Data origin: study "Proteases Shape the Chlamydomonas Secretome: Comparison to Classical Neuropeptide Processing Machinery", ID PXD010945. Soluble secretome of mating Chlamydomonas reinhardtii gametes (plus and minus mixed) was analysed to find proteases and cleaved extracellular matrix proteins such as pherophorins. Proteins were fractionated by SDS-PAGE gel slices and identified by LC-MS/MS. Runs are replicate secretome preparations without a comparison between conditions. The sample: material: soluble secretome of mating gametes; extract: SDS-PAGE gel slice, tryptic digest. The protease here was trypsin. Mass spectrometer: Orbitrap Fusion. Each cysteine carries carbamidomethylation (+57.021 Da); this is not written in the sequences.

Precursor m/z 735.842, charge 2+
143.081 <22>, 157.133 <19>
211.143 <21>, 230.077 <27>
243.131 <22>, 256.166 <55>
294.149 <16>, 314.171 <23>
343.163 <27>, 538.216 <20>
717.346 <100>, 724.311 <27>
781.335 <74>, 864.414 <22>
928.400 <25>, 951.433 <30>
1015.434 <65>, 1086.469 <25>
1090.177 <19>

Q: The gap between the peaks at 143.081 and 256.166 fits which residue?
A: Spacing 113.085 -> leucine or isoleucine (L/I), residue mass 113.084.

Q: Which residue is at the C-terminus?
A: Lysine, K.

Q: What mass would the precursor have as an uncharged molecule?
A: Take the m/z, subtract 1.00728, multiply what remains by 2, and you get 1469.669 Da.

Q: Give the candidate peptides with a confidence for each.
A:
1. AAIEASFGSVDEM(ox)K (confidence 99%)

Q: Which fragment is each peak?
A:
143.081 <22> [b2], 157.133 <19> [unassigned]
211.143 <21> [unassigned], 230.077 <27> [unassigned]
243.131 <22> [int IE], 256.166 <55> [b3]
294.149 <16> [y2], 314.171 <23> [int AIE]
343.163 <27> [unassigned], 538.216 <20> [y4]
717.346 <100> [unassigned], 724.311 <27> [y6]
781.335 <74> [y7], 864.414 <22> [unassigned]
928.400 <25> [y8], 951.433 <30> [y9-CH4SO]
1015.434 <65> [y9], 1086.469 <25> [y10]
1090.177 <19> [unassigned]

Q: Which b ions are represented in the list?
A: b2 and b3.